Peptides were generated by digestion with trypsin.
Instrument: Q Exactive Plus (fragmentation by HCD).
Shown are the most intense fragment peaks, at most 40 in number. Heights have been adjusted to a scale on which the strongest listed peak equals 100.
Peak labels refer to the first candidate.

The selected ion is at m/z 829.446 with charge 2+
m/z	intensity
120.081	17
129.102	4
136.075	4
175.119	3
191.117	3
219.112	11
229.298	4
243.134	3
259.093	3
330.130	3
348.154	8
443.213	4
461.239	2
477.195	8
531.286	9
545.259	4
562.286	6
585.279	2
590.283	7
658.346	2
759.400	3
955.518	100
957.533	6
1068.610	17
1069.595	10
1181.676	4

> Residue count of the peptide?
It has 14 residues.

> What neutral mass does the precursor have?
1656.877 Da, calculated as (m/z − 1.00728) × 2.

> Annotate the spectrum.
175.119 y1 +R | 531.286 y4 +NLE | 759.400 y6 +ID | 955.518 y8 +PV | 1068.610 y9 +L | 1181.676 y10 +L | 219.112 b2 +FA | 348.154 b3 +E | 477.195 b4 +E | 590.283 b5 +L | 191.117 a2 | 562.286 a5 | 243.134 internal EL | 259.093 internal EE | 330.130 internal AEE | 443.213 internal AEEL | 120.081 F immonium

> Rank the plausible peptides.
FAEELLPVIDNLER
Probability correct: 0.99
Competing matches: nothing close

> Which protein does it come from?
Protein GrpE (grpE, O30862), residues 97 to 110.

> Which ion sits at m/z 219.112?
The identity of the m/z 219.112 peak is b2: the first 2 residues (FA), charge 1+.

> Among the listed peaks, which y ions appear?
y1, y4, y6, y8, y9 and y10.